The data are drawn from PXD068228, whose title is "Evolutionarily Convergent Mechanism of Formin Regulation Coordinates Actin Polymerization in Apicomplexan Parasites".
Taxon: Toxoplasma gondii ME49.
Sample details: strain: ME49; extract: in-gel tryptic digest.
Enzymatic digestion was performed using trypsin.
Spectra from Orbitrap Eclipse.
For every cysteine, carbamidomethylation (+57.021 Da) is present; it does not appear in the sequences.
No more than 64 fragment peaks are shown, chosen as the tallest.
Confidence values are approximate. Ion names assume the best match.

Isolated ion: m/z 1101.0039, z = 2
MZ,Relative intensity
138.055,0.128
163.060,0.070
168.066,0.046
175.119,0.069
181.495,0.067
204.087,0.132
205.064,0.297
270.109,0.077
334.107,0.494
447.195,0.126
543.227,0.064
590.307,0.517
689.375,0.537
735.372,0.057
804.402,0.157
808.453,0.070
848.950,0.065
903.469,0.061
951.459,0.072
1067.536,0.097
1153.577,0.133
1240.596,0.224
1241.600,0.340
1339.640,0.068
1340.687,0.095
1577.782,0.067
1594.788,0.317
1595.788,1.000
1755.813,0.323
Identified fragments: 175.119 y1 +R, 590.307 y5, 689.375 y6 +V, 804.402 y7 +D, 903.469 y8 +V, 1153.577 y10 +SY, 1240.596 y11 +S, 1594.788 y15, 205.064 b2 +M(+15.99)G, 334.107 b3 +E, 447.195 b4 +I, 270.109 b3-CH4SO, 543.227 b5-CH4SO, 1241.600 y11 13C
Possible sequences: {"M(+15.99)GEICPGTVSSYVDVPNFGR": "high, 99%"}
Modifications: oxidation on M1
Backbone bonds with an ion: 11 of 19
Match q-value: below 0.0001
Protein: Uncharacterized protein (TGME49_217510, S8G8Y2)
Residues: 291-310
Taxon: Toxoplasma gondii
Neutral mass: 2199.993 Da
Order not shown by the fragments: M1-G2, P6-V9, S11-Y12, P16-G19